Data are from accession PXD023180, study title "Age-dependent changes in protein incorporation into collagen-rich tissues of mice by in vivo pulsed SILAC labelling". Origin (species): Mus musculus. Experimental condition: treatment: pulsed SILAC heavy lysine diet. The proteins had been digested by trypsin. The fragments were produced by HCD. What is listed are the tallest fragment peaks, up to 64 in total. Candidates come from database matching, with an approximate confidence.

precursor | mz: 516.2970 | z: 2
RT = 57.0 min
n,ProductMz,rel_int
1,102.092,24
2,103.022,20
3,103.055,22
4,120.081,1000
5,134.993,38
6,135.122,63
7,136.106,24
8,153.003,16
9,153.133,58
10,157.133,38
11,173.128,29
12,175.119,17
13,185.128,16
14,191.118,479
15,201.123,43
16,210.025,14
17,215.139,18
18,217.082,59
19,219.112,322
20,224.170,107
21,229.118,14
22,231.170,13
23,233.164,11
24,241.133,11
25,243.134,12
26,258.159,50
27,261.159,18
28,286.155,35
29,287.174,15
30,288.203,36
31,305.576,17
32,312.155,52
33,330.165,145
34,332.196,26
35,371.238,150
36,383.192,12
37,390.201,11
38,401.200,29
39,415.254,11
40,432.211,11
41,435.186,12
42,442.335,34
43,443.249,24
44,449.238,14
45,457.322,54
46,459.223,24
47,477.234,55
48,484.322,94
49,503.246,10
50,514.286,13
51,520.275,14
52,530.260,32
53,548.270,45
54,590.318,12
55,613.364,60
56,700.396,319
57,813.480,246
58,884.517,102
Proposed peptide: FAISELFAK[+6.0201] - 99%
Chemical formula: C44[13C]6H76N10O13
Calculated mass: 1030.5795 Da
Explained intensity: 87%
Bond coverage: 8 of 8
Protein: Nucleolin (Ncl, P09405)
Position in protein: 327-335
Protein's organism: Mus musculus
Observed mass: 1030.579 Da
Stretches of unproven order: none
What each peak is:
Imm-F 120.081
a2 191.118
b2 219.112
y6 700.396
y7 813.480
y3 371.238
int ISE 330.165
y2 224.170
y8 884.517
y4 484.322
y1-H2O 135.122
y5 613.364
int SE 217.082
y1 153.133
int SELF 477.234
int ISE-H2O 312.155
b5 548.270
int IS 201.123
int AI-CO 157.133
b5-H2O 530.260
int IS-CO 173.128
int AISE 401.200
b3 332.196
int ISEL 443.249
y1-NH3 136.106
int LF 261.159
int EL-CO 215.139
int AI 185.128
a5 520.275
int EL 243.134
int ELF 390.201
int LF-CO 233.164